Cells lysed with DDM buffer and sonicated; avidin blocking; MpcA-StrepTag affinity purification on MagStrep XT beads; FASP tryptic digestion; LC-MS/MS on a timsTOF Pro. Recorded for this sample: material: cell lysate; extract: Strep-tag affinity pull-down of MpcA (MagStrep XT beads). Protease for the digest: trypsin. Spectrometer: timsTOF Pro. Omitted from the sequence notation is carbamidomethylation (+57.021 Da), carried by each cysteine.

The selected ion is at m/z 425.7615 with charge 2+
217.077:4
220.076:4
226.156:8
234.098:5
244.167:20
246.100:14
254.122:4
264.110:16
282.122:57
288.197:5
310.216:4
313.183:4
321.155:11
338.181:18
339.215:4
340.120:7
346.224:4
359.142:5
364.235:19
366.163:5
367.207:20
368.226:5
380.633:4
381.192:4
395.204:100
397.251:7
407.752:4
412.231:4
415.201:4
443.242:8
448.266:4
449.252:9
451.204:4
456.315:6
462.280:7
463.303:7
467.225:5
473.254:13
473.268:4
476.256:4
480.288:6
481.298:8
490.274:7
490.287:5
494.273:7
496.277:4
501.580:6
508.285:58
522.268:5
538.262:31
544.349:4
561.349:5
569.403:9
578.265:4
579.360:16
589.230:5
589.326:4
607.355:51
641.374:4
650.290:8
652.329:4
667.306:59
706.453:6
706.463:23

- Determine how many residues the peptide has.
  Number of residues: 8.

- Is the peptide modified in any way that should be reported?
  No, nothing to report.

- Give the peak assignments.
  y2-H2O = 226.156, y2 = 244.167, a3 = 254.122, b3-H2O = 264.110, b3 = 282.122, internal SHI = 338.181, internal HII = 364.235, a4 = 367.207, b4 = 395.204, y7^2 = 397.251, y4 = 456.315, internal HIIV = 463.303, b5-H2O = 490.274, b5 = 508.285, y5 = 569.403, a6 = 579.360, b6 = 607.355, y6 = 706.463

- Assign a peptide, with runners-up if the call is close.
  GSHIIVPK
ID confidence: 0.99

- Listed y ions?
  y2, y4, y5, y6 and y7.

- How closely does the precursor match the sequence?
  By calculation the m/z is 425.7609, which means an error of +1.4 ppm.

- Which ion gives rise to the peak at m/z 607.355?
  The peak at m/z 607.355 is b6: the first 6 residues (GSHIIV), charge 1+.

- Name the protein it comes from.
  D-erythritol 1-phosphate dehydrogenase (eryB, Q2YIQ2), residues 237 to 244.